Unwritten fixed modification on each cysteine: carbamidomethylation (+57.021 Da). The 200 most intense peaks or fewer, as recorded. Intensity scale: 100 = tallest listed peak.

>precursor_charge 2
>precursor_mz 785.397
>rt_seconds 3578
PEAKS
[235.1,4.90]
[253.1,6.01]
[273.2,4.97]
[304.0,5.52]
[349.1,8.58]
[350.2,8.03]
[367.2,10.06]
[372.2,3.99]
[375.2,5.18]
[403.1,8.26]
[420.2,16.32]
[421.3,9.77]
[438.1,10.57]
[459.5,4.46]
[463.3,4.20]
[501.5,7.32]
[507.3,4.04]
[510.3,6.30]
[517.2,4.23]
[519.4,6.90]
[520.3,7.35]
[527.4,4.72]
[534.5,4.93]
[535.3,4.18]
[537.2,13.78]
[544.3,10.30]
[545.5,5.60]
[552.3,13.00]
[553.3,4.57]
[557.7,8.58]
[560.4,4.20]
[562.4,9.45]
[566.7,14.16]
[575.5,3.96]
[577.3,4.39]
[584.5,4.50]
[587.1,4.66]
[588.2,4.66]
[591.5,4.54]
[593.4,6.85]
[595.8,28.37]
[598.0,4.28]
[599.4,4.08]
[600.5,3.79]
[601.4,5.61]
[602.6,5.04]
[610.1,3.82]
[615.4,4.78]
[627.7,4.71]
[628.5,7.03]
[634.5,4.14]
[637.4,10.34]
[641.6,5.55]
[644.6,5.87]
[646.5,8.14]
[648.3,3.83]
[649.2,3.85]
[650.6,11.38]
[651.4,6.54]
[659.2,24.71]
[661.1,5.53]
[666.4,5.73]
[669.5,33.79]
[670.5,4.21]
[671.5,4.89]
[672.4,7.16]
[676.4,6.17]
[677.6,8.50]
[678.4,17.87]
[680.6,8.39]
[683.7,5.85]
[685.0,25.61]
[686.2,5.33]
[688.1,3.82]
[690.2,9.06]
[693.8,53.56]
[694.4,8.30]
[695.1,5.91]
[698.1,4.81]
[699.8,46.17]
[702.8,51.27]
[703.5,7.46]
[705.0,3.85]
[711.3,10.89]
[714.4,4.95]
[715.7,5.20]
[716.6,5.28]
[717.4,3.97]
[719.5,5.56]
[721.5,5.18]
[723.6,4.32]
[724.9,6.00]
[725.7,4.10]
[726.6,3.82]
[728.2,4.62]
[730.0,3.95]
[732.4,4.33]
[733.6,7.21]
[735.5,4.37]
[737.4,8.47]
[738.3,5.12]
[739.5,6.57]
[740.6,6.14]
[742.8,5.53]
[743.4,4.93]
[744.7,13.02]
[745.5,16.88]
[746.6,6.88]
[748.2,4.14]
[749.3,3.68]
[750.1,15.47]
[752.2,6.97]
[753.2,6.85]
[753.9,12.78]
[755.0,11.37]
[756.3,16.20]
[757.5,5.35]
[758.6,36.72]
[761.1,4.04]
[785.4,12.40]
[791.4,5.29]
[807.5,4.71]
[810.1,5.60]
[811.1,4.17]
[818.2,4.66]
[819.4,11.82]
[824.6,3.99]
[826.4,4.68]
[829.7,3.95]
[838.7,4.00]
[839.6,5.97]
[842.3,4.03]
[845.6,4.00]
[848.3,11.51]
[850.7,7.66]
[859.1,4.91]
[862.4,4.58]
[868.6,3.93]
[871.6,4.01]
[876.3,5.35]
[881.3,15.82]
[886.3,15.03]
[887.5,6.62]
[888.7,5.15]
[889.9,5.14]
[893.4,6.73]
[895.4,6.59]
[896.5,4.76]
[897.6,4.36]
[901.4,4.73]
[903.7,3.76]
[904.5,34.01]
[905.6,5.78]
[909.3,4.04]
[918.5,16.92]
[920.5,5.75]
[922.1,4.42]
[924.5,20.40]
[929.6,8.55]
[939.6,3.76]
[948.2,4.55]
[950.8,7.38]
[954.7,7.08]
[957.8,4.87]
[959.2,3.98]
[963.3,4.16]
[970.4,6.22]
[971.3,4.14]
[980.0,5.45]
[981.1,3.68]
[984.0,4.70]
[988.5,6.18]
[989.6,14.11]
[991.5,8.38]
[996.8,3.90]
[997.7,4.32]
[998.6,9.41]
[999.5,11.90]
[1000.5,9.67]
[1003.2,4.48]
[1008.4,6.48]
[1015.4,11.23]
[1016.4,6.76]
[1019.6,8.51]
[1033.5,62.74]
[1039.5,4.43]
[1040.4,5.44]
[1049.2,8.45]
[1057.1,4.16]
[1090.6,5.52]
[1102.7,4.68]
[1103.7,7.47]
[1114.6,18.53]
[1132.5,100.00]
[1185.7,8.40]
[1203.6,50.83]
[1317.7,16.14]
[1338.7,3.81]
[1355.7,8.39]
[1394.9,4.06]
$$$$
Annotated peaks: 253.1: y2+, 367.2: y3+, 438.1: y4+, 537.2: y5+, 666.4: y6+, 893.4: y8+, 1008.4: y9+, 1355.7: y12+, 678.4: y12++, 562.4: b5+, 791.4: b7+, 904.5: b8+, 1033.5: b9+, 1132.5: b10+, 1203.6: b11+, 1317.7: b12+, 702.8: b13++, 235.1: y2-H2O+, 349.1: y3-H2O+, 420.2: y4-H2O+, 520.3: y5-NH3+, 648.3: y6-H2O+, 669.5: y12-H2O++, 544.3: b5-H2O+, 1015.4: b9-H2O+, 1114.6: b10-H2O+, 1185.7: b11-H2O+, 905.6: b8+ isotope
ID: LTPHIDNLEVANSF
P(correct): 99%
Other candidates: -
Modified residues: none; Share of listed intensity explained: 30%; Backbone bonds with an ion: 10 of 13; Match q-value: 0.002; Termini: one end was not made by the enzyme; Residues whose order the peaks leave open: L1-T2, P3-I5

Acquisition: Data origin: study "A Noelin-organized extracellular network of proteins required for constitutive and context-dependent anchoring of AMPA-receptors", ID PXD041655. Organisms in this study: Mus musculus and Rattus norvegicus. Conditions of this sample: method: Orbitrap Elite, nanoLC-MS/MS, CID top-10, positive; genotype: Noelin-1/2/3 triple knockout; treatment: affinity purification with anti-GluA1-4 antibody mix. Peptides were produced with trypsin as the protease. Fragmentation: CID. Fragment m/z values are accurate only to about 0.5.